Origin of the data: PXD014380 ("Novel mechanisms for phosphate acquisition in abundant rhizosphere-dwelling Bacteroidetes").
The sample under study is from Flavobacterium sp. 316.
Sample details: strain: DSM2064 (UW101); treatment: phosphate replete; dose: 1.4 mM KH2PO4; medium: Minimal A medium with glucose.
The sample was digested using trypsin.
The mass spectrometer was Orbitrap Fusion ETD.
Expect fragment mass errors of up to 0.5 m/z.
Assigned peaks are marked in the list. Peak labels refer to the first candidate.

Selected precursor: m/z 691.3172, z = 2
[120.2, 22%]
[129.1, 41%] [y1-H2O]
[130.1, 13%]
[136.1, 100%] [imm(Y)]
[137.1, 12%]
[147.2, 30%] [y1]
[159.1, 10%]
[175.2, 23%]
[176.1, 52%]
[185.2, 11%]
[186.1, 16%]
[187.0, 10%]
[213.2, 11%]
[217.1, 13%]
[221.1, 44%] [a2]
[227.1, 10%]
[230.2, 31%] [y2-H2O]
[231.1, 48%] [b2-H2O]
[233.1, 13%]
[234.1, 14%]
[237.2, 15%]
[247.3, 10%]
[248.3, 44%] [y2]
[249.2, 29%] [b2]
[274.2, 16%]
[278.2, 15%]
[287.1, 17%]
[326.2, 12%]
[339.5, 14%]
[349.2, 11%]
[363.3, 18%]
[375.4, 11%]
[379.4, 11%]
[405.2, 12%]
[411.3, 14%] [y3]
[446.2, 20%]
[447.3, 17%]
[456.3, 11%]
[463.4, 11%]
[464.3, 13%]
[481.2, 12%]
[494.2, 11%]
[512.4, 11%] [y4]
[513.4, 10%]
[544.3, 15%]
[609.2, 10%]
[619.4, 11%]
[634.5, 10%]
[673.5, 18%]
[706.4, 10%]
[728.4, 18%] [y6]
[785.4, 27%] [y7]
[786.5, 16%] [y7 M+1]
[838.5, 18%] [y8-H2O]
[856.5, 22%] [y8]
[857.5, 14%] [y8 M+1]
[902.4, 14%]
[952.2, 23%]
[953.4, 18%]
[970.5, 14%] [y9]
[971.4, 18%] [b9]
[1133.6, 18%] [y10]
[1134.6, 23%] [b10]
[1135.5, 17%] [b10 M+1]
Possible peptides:
1. FTYNAGTDTYTK - confident, 99%
Modifications: none
Explained intensity: 49%
Bonds covered: 9 of 11
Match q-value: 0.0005
Stretches of unproven order: F1-T2, T7-D8